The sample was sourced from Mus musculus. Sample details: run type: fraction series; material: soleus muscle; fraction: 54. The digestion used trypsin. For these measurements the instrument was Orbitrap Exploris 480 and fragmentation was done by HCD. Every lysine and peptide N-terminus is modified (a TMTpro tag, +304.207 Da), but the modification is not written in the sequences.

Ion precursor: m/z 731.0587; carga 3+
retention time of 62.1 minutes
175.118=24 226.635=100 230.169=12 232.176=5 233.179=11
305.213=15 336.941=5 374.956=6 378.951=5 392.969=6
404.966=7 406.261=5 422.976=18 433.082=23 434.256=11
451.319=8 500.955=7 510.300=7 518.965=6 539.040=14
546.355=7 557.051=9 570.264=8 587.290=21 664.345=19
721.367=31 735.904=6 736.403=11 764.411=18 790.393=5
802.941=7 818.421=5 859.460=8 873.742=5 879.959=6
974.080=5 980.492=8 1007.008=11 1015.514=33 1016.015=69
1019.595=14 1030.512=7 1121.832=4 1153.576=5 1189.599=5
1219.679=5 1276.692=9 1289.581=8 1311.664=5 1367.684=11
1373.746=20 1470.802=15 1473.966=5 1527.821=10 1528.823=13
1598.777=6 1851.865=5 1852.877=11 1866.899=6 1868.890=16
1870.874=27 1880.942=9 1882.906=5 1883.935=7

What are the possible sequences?
ETEGPPGAEKPWER
Reliability: confident

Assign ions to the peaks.
* 175.118 = y1
* 305.213 = tag ion
* 406.261 = a1
* 434.256 = b1
* 510.300 = y5(2+)
* 570.264 = y4-NH3
* 587.290 = y4
* 664.345 = b3
* 721.367 = b4
* 735.904 = y10(2+)
* 764.411 = y11(2+)
* 802.941 = b10(2+)
* 818.421 = b5
* 1019.595 = y5
* 1219.679 = y7
* 1276.692 = y8
* 1373.746 = y9
* 1470.802 = y10
* 1527.821 = y11
* 1528.823 = y11 iso1

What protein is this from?
Uncharacterized protein C4orf54 homolog (E0CYV9), residues 836 to 849.

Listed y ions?
y1, y4, y5, y7, y8, y9, y10 and y11.

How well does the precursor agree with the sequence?
The theoretical value, m/z 731.0595, yields a relative error of -1.1 ppm.

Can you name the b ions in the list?
b1, b3, b4, b5 and b10.